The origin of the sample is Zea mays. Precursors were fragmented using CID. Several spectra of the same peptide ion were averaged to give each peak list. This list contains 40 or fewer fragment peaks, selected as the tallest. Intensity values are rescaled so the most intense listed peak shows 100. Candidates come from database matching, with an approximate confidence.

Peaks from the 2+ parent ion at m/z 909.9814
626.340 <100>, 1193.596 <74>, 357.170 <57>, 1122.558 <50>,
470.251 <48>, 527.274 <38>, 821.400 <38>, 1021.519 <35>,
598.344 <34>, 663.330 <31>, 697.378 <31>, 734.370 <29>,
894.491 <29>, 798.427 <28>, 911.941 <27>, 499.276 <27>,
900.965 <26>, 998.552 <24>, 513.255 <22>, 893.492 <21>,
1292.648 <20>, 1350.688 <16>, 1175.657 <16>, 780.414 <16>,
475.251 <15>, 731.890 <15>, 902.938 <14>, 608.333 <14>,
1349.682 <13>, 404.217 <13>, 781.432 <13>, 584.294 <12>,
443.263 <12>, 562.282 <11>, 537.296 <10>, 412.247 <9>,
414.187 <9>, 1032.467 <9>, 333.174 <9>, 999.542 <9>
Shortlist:
1. GIDALGVATLSSATSAAASR - confident, 99%
Mods: none
Elemental formula: C75H131N23O29
Matched intensity: 81%
Bonds covered: 12 of 19
Assignments:
  626.34 b7
  1193.60 y13
  357.17 b4
  1122.56 y12
  470.25 b5
  527.27 b6
  821.40 y9
  1021.52 y11
  598.34 a7
  663.33 y7
  697.38 b8
  734.37 y8
  798.43 b9
  499.28 a6
  900.97 p-H2O^2
  998.55 b11
  893.49 b10-H2O
  1292.65 y14
  1350.69 y15 isotope
  780.41 b9-H2O
  475.25 y5
  731.89 y16^2
  608.33 b7-H2O
  1349.68 y15
  404.22 y4
  562.28 y6
  999.54 b11 isotope